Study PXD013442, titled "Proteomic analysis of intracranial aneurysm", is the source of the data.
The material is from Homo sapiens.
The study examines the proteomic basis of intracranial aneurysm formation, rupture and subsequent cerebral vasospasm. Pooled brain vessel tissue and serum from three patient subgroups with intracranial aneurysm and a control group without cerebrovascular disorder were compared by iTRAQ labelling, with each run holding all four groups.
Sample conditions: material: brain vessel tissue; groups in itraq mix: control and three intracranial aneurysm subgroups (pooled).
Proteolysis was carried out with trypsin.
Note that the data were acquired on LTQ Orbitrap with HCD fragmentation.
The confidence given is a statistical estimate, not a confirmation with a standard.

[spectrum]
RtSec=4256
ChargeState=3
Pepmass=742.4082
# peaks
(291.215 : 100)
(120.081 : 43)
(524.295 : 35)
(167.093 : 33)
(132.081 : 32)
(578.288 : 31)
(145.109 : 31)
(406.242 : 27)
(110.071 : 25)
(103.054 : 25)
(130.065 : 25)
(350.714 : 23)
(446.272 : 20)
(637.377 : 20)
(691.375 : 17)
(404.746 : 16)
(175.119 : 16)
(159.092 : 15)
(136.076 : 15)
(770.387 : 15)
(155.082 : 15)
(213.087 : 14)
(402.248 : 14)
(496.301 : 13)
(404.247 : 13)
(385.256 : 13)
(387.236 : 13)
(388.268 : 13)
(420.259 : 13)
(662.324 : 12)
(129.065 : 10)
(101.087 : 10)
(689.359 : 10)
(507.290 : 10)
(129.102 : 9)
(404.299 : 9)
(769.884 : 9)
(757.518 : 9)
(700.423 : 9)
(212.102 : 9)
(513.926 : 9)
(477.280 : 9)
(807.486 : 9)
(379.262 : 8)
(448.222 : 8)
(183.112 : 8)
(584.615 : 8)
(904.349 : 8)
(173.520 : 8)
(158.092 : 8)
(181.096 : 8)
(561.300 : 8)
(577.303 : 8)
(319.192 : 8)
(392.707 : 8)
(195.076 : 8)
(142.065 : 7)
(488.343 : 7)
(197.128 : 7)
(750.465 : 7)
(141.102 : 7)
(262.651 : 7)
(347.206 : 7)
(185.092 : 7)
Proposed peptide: [iTRAQ4plex]-ELHLLGVQVQQFQDVATR, very high, 99%
Modified residues: an iTRAQ 4-plex tag on the N-terminus; Precursor error: -2.6 ppm; Explained intensity: 30%; Cleavages seen: 10 of 17; Protein: Spectrin beta chain, erythrocytic (SPTB, P11277); Neutral mass: 2224.203 Da
Ion assignments: 110.071 Imm-H | 120.081 Imm-F | 145.109 whole tag | 158.092 y1-NH3+ | 175.119 y1+ | 262.651 b3++ | 319.192 b4++ | 347.206 y3+ | 387.236 b2+ | 404.247 b6++ | 446.272 y4+ | 496.301 a3+ | 524.295 b3+ | 561.300 y5+ | 637.377 b4+ | 689.359 y6+ | 750.465 b5+ | 807.486 b6+